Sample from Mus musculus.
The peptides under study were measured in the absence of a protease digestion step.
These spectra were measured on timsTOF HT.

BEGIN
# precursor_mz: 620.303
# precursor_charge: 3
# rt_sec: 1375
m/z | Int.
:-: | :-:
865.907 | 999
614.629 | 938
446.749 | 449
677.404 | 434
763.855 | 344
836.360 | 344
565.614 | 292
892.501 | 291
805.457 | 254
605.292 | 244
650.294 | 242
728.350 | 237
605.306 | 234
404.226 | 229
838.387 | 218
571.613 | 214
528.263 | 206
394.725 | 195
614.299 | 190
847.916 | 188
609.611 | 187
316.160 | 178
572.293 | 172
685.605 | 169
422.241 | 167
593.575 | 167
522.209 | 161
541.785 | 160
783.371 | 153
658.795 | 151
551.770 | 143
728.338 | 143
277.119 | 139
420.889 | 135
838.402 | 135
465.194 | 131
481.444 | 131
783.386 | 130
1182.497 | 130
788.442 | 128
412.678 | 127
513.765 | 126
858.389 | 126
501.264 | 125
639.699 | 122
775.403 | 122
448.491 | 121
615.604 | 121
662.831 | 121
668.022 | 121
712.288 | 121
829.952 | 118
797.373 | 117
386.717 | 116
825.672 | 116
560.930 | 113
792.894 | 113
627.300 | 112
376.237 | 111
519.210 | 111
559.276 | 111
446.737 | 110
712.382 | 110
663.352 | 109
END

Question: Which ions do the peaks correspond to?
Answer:
y15++	865.91
p-NH3+++	614.63
y7++	446.75
y5	677.40
y13++	763.86
b8	836.36
y7	892.50
y6	805.46
b6	650.29
y10++	605.31
b4	404.23
y6-NH3++	394.73
p-H2O+++	614.30
b3-NH3	316.16
y3	422.24
y12++	728.34
y2-NH3	277.12
b15-H2O++	838.40
b14++	783.39
b11	1182.50
y6-NH3	788.44
y11++	662.83
a4	376.24
b10-NH3++	519.21

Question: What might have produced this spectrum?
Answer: KGFAMDEGMSQVRKQF - very high

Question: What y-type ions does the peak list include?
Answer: y3, y5, y6, y7, y10, y11, y12, y13 and y15.

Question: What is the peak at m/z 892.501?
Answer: The signal at m/z 892.501 is annotated y7: the last 7 residues (SQVRKQF), charge 1+.

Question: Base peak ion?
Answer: The peak at m/z 865.907 is the ion y15++, which here means the last 15 residues (GFAMDEGMSQVRKQF), charge 2+.

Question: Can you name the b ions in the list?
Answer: b4, b6, b8, b11 and b14.